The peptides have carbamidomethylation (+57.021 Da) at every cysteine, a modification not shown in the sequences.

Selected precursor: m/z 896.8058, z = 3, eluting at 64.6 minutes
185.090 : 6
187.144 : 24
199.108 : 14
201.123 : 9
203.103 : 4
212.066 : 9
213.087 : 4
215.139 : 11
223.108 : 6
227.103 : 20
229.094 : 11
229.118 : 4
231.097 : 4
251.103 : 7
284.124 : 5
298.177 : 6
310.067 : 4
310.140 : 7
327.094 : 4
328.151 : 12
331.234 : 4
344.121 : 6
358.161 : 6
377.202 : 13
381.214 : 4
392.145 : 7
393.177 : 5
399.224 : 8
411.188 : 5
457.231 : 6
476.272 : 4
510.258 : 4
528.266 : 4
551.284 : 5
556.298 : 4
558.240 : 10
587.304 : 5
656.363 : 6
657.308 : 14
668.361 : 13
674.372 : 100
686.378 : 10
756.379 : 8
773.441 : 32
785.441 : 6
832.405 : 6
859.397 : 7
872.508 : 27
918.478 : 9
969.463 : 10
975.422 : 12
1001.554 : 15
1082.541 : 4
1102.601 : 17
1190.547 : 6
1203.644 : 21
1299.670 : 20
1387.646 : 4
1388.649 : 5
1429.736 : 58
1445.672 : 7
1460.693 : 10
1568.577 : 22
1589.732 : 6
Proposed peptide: TITTSTVVDIEVPETTEVVPTVTEK, fairly confident
Theoretical neutral mass: 2687.4004 Da
Precursor error: -1.8 ppm
Bonds covered: 11 of 24
Order taken from the database: T1-I2, T3-D9, I10-V12, P13-E14, P20-T21, T23-K25
Identified fragments: {"internal TT-H2O": 185.090, "a2": 187.144, "internal PT": 199.108, "internal TV": 201.123, "internal TT": 203.103, "internal ET-H2O": 213.087, "b2": 215.139, "internal PE": 227.103, "internal DI": 229.118, "internal ET": 231.097, "b3-H2O": 298.177, "internal PET-H2O": 310.140, "internal PET": 328.151, "internal DIE": 358.161, "y3": 377.202, "b4-H2O": 399.224, "internal VDIE": 457.231, "y4": 476.272, "internal PTVTE": 528.266, "internal PETTE": 558.240, "b6-H2O": 587.304, "y6-H2O": 656.363, "internal PETTEV": 657.308, "y6": 674.372, "b7-H2O": 686.378, "y7": 773.441, "b8-H2O": 785.441, "y8": 872.508, "b9": 918.478, "y9": 1001.554, "y10": 1102.601, "y11": 1203.644, "y13": 1429.736}
Further peaks fit a co-eluting peptide: NNDPALTDFIESQYLHEQEDAIK [z=3] - b2 229.094, y3 331.234, b3 344.121, y7 832.405, y8 969.463, y9 1082.541, y12 1460.693

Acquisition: The sample comes from Schistosoma mansoni. For digestion, trypsin was used.